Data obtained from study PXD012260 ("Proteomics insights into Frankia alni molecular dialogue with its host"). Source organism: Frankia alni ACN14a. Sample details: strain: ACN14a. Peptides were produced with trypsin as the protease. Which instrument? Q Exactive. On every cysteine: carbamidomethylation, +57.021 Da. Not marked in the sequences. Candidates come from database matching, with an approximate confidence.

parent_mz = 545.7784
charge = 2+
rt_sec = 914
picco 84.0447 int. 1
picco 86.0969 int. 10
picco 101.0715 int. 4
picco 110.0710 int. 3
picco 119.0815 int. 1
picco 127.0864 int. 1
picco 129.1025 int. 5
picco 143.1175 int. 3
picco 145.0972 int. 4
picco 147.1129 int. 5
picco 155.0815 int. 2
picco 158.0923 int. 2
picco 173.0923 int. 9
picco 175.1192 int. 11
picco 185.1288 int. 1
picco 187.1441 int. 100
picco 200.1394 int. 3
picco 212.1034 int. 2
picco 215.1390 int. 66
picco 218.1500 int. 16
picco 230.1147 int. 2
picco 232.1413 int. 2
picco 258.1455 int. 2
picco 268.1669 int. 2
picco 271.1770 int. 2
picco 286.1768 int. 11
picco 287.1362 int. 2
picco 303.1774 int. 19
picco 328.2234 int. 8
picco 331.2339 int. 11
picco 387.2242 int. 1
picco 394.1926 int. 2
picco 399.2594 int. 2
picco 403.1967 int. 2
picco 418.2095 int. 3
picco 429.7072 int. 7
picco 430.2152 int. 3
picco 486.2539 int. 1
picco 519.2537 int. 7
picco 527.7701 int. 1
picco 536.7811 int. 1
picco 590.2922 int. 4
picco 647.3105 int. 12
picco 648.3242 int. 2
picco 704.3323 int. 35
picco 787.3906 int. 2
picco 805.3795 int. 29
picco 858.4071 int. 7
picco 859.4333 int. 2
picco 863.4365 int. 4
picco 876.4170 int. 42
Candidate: TLATGGATDAGR, 0.99
Modifications: none
Formula: C43H75N15O18
Theoretical neutral mass: 1089.5415 Da
Intensity explained: 83%
Cleavages seen: 10 of 11
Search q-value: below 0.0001
Residues whose order the peaks leave open: T1-L2
Matched peaks:
175.1192	y1
232.1413	y2
303.1774	y3
418.2095	y4
519.2537	y5
590.2922	y6
647.3105	y7
704.3323	y8
805.3795	y9
403.1967	y9^2
876.4170	y10
215.1390	b2
286.1768	b3
387.2242	b4
158.0923	y1-NH3
287.1362	y6-NH3^2
394.1926	y9-H2O^2
858.4071	y10-H2O
429.7072	y10-H2O^2
486.2539	y11-H2O^2
268.1669	b3-H2O
187.1441	a2
145.0972	internal AT-CO
155.0815	internal AT-H2O
173.0923	internal AT
185.1288	internal LA
212.1034	internal ATG-H2O
230.1147	internal ATG
86.0969	immonium L/I